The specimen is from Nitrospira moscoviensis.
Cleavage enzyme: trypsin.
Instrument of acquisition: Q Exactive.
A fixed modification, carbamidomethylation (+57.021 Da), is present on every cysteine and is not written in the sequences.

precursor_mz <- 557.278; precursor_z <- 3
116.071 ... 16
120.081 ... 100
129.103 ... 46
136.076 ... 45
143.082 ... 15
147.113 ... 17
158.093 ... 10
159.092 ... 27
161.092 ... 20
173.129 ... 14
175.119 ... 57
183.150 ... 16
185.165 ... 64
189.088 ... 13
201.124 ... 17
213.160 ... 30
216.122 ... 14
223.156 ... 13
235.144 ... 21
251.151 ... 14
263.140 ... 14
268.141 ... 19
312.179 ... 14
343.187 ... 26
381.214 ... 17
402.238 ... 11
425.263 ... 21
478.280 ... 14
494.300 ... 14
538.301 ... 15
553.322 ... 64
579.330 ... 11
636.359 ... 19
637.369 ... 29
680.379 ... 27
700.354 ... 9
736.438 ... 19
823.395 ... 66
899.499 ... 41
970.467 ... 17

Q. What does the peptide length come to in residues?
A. It contains 14 residues.

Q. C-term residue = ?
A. R, that is, arginine.

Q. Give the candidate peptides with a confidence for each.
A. (pyro)-QRPITEDFM(ox)GALHR (prob. 0.99)

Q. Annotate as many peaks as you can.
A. immonium F (120.081), b7 (823.395), y5 (553.322), y1 (175.119), y3 (425.263), y6-CH4SO (636.359), b2 (268.141), b8 (970.467), y2 (312.179), b4 (478.280), b5 (579.330), y1-NH3 (158.093), y6 (700.354)

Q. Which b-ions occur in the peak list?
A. b2, b4, b5, b7 and b8.

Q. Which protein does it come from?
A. Lipoprotein (NITMOv2_0841, A0A0K2G8H7), residues 201 to 214.

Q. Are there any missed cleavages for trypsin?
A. None present.

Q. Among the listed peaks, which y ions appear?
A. y1, y2, y3, y5 and y6.